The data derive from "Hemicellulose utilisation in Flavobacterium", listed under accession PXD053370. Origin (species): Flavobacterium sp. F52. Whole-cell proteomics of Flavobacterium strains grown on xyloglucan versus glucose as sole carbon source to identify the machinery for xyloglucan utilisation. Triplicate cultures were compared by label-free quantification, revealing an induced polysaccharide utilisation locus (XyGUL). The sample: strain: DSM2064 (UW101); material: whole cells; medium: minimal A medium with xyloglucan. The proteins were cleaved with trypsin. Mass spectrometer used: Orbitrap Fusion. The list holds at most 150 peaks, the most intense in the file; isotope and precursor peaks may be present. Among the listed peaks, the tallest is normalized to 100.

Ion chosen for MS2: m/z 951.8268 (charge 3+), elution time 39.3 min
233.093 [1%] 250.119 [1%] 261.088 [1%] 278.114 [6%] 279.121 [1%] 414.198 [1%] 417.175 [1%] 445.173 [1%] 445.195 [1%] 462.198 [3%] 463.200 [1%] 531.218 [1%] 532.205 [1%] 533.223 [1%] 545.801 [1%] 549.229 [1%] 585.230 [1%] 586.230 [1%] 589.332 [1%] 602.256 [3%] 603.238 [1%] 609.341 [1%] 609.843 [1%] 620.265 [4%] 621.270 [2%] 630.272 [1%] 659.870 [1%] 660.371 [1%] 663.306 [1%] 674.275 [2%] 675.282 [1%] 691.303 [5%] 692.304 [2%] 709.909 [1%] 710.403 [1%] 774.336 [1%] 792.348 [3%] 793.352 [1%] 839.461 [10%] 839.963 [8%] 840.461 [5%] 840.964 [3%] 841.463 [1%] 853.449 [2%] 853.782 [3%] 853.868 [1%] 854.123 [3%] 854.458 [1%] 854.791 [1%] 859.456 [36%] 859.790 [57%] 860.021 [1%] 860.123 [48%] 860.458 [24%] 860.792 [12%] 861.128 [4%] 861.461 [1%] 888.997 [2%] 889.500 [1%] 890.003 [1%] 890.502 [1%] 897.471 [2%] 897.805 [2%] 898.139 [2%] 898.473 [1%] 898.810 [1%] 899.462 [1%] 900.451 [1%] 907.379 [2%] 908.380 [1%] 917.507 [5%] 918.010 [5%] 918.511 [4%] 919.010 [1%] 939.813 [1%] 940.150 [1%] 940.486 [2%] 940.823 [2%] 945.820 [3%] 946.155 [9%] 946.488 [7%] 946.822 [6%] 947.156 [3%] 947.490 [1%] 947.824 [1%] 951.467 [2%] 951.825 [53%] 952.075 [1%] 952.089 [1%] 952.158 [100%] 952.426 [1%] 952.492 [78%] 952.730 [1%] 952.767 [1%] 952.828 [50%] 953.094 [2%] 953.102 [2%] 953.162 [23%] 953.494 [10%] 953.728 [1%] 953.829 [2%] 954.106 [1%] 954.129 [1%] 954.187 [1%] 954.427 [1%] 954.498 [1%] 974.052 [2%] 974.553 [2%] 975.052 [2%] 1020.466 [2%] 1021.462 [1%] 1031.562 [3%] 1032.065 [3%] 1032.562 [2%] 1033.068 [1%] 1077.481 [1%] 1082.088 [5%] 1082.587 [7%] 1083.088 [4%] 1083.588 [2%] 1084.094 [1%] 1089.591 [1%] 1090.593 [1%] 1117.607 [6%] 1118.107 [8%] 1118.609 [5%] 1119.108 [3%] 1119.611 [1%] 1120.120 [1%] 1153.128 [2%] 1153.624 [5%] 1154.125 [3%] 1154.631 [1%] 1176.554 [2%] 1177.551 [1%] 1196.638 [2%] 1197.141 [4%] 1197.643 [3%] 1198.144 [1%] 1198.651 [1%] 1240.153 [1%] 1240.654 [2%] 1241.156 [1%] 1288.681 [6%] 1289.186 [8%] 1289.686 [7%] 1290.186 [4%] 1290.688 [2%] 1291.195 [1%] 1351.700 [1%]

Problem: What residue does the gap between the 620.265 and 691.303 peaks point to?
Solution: A gap of 71.038 fits alanine (A), residue mass 71.037.

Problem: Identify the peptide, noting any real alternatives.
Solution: YNPSSAATDLGVPYVTKPEGALLAQYK
Confidence: 98%
Could also be: -

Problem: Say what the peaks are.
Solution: a2 250.119, b2-NH3 261.088, b2 278.114, internal-PSSAA 414.198, b4-NH3 445.173, b4 462.198, b4 13C 463.200, b5-H2O 531.218, b5-NH3 532.205, b5 549.229, internal-PYVTK 589.332, b6-H2O 602.256, b6-NH3 603.238, y11 2+ 609.341, y11 2+ 13C 609.843, b6 620.265, b6 13C 621.270, y12 2+ 659.870, y12 2+ 13C 660.371, a7 663.306, b7-NH3 674.275, b7-NH3 13C 675.282, b7 691.303, b7 13C 692.304, b8-H2O 774.336, b8 792.348, b8 13C 793.352, y15 2+ 839.461, y15 2+ 13C 839.963, y15 2+ 13C2 840.461, y15 2+ 13C3 840.964, y25 3+ 859.456, y25 3+ 13C 859.790, y25 3+ 13C2 860.123, y25 3+ 13C3 860.458, y16 2+ 888.997, y16 2+ 13C 889.500, y16 2+ 13C2 890.003, y16 2+ 13C3 890.502, y26 3+ 897.471, y26 3+ 13C 897.805, y26 3+ 13C2 898.139, y26 3+ 13C3 898.473, b9 907.379, b9 13C 908.380, y17 2+ 917.507, y17 2+ 13C 918.010, y17 2+ 13C2 918.511, y17 2+ 13C3 919.010, p-H2O 3+ 945.820, p-NH3 3+ 946.155, p-NH3 3+ 13C 946.488, p-NH3 3+ 13C2 946.822, p-NH3 3+ 13C3 947.156, p 3+ 951.825, p 3+ 13C 952.158, p 3+ 13C2 952.492, p 3+ 13C3 952.828, y18 2+ 974.052, y18 2+ 13C 974.553, y18 2+ 13C2 975.052, b10 1020.466, b10 13C 1021.462, y19 2+ 1031.562, y19 2+ 13C 1032.065, y19 2+ 13C2 1032.562, y19 2+ 13C3 1033.068, b11 1077.481, y20 2+ 1082.088, y20 2+ 13C 1082.587, y20 2+ 13C2 1083.088, y20 2+ 13C3 1083.588, y10 1089.591, y10 13C 1090.593, y21 2+ 1117.607, y21 2+ 13C 1118.107, y21 2+ 13C2 1118.609, y21 2+ 13C3 1119.108, y22 2+ 1153.128, y22 2+ 13C 1153.624, y22 2+ 13C2 1154.125, y22 2+ 13C3 1154.631, b12 1176.554, b12 13C 1177.551, y23 2+ 1196.638, y23 2+ 13C 1197.141, y23 2+ 13C2 1197.643, y23 2+ 13C3 1198.144, y24 2+ 1240.153, y24 2+ 13C 1240.654, y24 2+ 13C2 1241.156, y25 2+ 1288.681, y25 2+ 13C 1289.186, y25 2+ 13C2 1289.686, y25 2+ 13C3 1290.186